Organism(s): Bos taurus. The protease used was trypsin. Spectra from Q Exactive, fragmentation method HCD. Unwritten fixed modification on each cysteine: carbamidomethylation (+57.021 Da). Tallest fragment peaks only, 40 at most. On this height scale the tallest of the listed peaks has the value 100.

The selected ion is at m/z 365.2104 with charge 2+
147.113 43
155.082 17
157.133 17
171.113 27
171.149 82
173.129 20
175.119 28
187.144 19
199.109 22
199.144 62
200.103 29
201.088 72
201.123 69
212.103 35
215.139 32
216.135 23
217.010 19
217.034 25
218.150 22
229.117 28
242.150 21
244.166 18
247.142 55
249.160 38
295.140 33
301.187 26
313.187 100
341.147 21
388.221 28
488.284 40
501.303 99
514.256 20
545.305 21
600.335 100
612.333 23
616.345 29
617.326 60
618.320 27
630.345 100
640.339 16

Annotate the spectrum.
y1 +K at 147.11 | y2 +P at 244.17 | y3 +G at 301.19 | y4 +S at 388.22 | y5 +L at 501.30 | y6 +E at 630.35 | b2 +VE at 229.12 | y5-H2O 2+ at 242.15 | y6-H2O at 612.33 | a2 at 201.12

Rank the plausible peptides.
VELSGPK
P(correct): 0.99

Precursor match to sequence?
With a calculated m/z of 365.2107, the error comes to -0.8 ppm.

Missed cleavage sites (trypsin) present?
Missed sites: 0.